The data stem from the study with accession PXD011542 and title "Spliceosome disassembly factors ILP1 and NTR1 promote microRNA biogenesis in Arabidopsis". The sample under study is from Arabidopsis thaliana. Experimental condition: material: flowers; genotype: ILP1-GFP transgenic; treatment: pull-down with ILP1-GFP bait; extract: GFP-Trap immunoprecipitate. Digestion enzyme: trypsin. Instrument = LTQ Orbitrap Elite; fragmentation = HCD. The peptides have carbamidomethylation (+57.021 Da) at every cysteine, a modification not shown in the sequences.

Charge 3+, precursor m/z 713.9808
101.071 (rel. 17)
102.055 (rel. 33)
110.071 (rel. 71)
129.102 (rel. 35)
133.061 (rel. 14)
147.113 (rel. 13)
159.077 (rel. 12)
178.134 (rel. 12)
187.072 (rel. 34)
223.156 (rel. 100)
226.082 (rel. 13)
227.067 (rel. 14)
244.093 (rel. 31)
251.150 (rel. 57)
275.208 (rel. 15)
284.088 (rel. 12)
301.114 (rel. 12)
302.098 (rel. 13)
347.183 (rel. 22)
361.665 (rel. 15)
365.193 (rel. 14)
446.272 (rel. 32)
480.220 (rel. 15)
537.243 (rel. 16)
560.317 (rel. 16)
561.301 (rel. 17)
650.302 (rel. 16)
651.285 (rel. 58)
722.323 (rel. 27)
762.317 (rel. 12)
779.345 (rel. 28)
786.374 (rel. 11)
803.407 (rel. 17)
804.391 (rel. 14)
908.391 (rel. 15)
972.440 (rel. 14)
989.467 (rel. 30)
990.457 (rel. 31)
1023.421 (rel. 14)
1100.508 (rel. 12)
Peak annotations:
mz,ion
147.113,y1
275.208,y2
446.272,y4
560.317,y5
803.407,y7
989.467,y9
251.150,b2
365.193,b3
480.220,b4
537.243,b5
651.285,b6
722.323,b7
361.665,b7 2+
779.345,b8
908.391,b9
1023.421,b10
129.102,y1-H2O
786.374,y7-NH3
972.440,y9-NH3
1100.508,y10-NH3
347.183,b3-H2O
762.317,b8-NH3
223.156,a2
159.077,int. GE-CO
187.072,int. GE
244.093,int. DQ
284.088,int. GED-H2O
301.114,int. DQG
302.098,int. GED
101.071,immonium Q
102.055,immonium E
110.071,immonium H
Top hit: HINN[+0.9840]GNAGEDQGENENGNKK [95%]
PTMs: deamidation on N4
Formula: C83H130N30O37
Monoisotopic mass: 2138.9213 Da
Error: -0.3 ppm
Share of listed intensity explained: 86%
Bonds covered: 15 of 19
Observed mass: 2138.921 Da
Order taken from the database: H1-I2, G12-E13, N14-E15, G17-N18